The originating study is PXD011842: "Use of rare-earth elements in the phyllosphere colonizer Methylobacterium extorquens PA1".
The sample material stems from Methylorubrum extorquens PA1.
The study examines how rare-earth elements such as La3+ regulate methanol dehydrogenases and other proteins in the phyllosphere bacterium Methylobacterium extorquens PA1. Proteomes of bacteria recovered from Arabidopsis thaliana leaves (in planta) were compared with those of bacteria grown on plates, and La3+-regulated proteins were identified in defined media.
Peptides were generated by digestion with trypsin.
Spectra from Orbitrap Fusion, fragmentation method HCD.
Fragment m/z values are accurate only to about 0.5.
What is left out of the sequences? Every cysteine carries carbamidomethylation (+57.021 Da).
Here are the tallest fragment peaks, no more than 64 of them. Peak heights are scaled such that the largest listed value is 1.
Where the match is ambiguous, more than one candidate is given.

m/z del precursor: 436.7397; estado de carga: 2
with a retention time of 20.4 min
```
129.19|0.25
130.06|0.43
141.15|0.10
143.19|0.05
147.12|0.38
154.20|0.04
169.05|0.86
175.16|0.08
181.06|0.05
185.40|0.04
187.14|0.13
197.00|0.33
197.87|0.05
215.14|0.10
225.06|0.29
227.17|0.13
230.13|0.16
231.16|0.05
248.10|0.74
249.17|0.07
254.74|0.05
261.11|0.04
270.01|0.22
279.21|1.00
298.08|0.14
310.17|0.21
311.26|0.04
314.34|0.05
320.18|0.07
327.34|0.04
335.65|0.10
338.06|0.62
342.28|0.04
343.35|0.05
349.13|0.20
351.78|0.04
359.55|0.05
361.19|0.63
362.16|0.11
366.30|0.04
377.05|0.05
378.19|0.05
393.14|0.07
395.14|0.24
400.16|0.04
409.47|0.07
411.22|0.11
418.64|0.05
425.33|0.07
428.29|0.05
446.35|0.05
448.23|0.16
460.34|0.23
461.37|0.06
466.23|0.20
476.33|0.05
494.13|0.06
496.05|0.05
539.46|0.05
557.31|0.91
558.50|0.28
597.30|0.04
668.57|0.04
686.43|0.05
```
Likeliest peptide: EGEPVITK (confidence 99%)
Modified residues: none
Chemical formula: C38H65N9O14
Mass error: -0.3 ppm
Bonds covered: 6 of 7
Neutral mass: 871.465 Da
Assignments: 130.06 is y1-NH3, 147.12 is y1, 169.05 is b2-H2O, 187.14 is b2, 230.13 is y2-H2O, 248.10 is y2, 279.21 is y5²⁺, 298.08 is b3-H2O, 361.19 is y3, 362.16 is y3 isotope, 395.14 is b4-H2O, 460.34 is y4, 461.37 is y4 isotope, 494.13 is b5-H2O, 557.31 is y5, 558.50 is y5 isotope, 597.30 is a6, 686.43 is y6